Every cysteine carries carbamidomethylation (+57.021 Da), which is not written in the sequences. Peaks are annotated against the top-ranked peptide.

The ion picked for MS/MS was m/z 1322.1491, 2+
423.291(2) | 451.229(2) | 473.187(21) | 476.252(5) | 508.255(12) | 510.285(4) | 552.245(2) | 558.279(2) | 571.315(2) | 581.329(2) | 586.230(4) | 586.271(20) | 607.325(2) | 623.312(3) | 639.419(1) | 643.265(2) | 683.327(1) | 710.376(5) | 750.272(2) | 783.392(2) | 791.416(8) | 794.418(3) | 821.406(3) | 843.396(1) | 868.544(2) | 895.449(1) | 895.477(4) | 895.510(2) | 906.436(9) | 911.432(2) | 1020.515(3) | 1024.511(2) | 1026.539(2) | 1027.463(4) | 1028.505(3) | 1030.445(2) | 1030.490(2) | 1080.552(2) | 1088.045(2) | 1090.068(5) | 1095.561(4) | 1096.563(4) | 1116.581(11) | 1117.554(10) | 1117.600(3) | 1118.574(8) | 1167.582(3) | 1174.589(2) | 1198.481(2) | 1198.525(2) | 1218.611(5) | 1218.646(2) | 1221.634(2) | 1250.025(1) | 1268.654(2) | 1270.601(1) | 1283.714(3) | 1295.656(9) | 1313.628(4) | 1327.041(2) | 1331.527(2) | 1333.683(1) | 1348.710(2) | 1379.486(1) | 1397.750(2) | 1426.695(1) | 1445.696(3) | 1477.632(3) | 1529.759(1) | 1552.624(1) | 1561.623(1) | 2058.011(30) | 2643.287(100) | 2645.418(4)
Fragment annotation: 451.229: y3; 473.187: b4; 508.255: y4; 558.279: a5; 581.329: internal PVLEAA; 586.271: b5; 607.325: y5; 683.327: b6; 791.416: y7; 895.477: b8; 906.436: y8; 1020.515: y19-18(2+); 1024.511: b9; 1095.561: b10; 1096.563: b10 13C; 1116.581: y10; 1295.656: b12; 1313.628: precursor-17(2+); 1426.695: b13; 2058.011: y19; 2643.287: precursor
Best hit: DDIEIPVLEAAEMTPIDPSVGEFR
Reliability: 0.99
Elemental formula: C116H183N27O41S
Monoisotopic mass: 2642.2785 Da
Precursor mass error: +1.9 ppm
Matched intensity: 64%
Backbone bonds with an ion: 14 of 23
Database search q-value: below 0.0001
Protein match: 2'-deoxycytidine 5'-triphosphate deaminase (CCNA_02320, A0A0H3C8S3)
Taxon: Caulobacter vibrioides
Neutral mass: 2642.284 Da

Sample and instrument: Sample origin: Caulobacter vibrioides NA1000. Experimental condition: strain: NA1000; material: whole cells. The protease used was trypsin. MS/MS acquired on timsTOF Pro.